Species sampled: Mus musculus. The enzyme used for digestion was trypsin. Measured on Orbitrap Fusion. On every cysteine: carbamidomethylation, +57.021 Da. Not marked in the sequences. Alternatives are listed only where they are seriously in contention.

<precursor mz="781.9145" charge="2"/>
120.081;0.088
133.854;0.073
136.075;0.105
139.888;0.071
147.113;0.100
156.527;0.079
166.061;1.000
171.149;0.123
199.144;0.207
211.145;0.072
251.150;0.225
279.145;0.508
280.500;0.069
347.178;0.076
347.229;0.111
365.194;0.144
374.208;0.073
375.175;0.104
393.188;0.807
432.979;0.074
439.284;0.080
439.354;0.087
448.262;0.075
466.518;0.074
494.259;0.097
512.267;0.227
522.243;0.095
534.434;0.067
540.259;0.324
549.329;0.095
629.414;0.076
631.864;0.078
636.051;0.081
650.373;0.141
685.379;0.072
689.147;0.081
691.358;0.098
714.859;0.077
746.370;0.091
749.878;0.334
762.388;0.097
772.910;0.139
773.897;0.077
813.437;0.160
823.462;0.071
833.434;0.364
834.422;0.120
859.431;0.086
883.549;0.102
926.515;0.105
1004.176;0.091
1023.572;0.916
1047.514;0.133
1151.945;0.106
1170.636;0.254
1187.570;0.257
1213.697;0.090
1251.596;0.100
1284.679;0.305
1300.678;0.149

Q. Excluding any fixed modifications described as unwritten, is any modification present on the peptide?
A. Yes. Modification list: formylation on the N-terminus.

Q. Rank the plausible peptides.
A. (+27.99)-HINFPLYTTTSIK [fairly confident]

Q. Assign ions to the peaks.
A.
  120.081 imm. F
  136.075 imm. Y
  147.113 y1
  166.061 b1
  211.145 internal PL
  251.150 a2
  279.145 b2
  347.229 y3
  365.194 a3
  374.208 internal PLY
  375.175 b3-H2O
  393.188 b3
  522.243 b4-H2O
  540.259 b4
  549.329 y5
  650.373 y6
  772.910 precursor-H2O++
  813.437 y7
  926.515 y8
  1023.572 y9
  1170.636 y10
  1284.679 y11